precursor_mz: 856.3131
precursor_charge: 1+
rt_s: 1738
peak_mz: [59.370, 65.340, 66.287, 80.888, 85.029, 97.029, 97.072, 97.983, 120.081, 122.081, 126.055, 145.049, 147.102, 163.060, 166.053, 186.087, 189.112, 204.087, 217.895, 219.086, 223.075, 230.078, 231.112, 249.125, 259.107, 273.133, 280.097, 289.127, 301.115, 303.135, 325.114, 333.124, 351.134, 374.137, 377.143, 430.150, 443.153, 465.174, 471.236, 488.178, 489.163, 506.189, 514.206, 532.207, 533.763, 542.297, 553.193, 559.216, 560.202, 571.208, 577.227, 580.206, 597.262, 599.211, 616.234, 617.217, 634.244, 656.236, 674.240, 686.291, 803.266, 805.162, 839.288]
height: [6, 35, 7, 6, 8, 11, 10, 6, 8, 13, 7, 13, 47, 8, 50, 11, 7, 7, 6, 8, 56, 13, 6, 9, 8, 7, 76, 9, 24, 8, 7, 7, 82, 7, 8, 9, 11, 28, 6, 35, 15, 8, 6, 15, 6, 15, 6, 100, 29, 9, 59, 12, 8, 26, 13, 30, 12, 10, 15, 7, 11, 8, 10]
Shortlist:
1) EFDNAGGM(ox), 99%
PTMs: oxidation on M8 | Chemical formula: C34H49N9O15S | Precursor mass error: -1.2 ppm | Explained intensity: 63% | Protein: Serine/threonine-protein phosphatase PP1-beta catalytic subunit (PPP1CB, P62140) | Position in protein: 274-281 | Organism: Homo sapiens
Fragment annotation:
| m/z | ion |
|---|---|
| 166.053 | y1 |
| 223.075 | y2 |
| 280.097 | y3 |
| 351.134 | y4 |
| 465.174 | y5 |
| 580.206 | y6 |
| 506.189 | b4 |
| 577.227 | b5 |
| 634.244 | b6 |
| 333.124 | y4-H2O |
| 488.178 | b4-H2O |
| 489.163 | b4-NH3 |
| 559.216 | b5-H2O |
| 560.202 | b5-NH3 |
| 616.234 | b6-H2O |
| 617.217 | b6-NH3 |
| 674.240 | b7-NH3 |
| 249.125 | a2 |
| 839.288 | parent-NH3 |
| 186.087 | internal NA |
| 230.078 | internal DN |
| 301.115 | internal DNA |
| 377.143 | internal FDN |
| 120.081 | immonium F |

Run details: This sample is of Homo sapiens origin. Sample conditions: strain: HMy2.C1R transfected with HLA-B*40:02; material: B lymphoblastoid cells; extract: HLA class I-bound peptides (W6/32 immunoaffinity, acid elution). Keep in mind that nobody digested this sample with a protease before measuring it. Acquisition details: instrument Q Exactive, fragmentation HCD.